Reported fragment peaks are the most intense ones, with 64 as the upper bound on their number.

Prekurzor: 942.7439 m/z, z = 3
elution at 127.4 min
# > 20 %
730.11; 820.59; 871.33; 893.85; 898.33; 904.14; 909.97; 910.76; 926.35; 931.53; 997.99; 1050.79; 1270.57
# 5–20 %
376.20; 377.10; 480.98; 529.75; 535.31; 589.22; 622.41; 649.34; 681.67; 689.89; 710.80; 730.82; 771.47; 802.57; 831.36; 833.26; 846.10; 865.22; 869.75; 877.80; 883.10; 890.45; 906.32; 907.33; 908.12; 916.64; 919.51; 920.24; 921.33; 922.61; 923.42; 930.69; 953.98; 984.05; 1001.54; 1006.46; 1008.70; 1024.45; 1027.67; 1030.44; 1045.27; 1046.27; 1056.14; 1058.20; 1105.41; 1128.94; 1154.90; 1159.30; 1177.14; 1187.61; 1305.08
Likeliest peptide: (tmt)-EENQTGPTTT(ph)PSDT(ph)QDLDMK(tmt)
Certainty: outside chance
Alternatives: (tmt)-EENQTGPTTT(ph)PS(ph)DTQDLDMK(tmt) - outside chance; (tmt)-EENQTGPTTTPS(ph)DT(ph)QDLDMK(tmt) - outside chance; (tmt)-EENQTGPT(ph)TT(ph)PSDTQDLDMK(tmt) - outside chance
The fragments leave the site open.
Protein match: Paralemmin-1 (Palm, Q9Z0P4) | Precursor neutral mass: 2825.210 Da
Fragment matches (first sequence): 376.20 y1, 622.41 y3, 730.11 y10(2+) or b4, 771.47 y11-H3PO4(2+), 820.59 y11(2+), 831.36 b5, 871.33 y12(2+) or b6-NH3, 909.97 p-H3PO4(3+), 1159.30 y7, 1177.14 b19-H3PO4(2+), 1187.61 b9, 1270.57 b10-H3PO4

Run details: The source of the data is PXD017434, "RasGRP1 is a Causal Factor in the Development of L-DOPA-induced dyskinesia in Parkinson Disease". Sample: Mus musculus. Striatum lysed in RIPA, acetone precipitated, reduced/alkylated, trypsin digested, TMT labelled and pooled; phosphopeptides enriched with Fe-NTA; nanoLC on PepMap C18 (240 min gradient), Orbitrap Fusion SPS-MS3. The sample: material: striatum; treatment: L-DOPA; extract: phosphopeptide enrichment (Fe-NTA). Protease for the digest: trypsin. For these measurements the instrument was Orbitrap Fusion and fragmentation was done by CID. Fragments were measured at unit resolution, so match them within 0.5 m/z.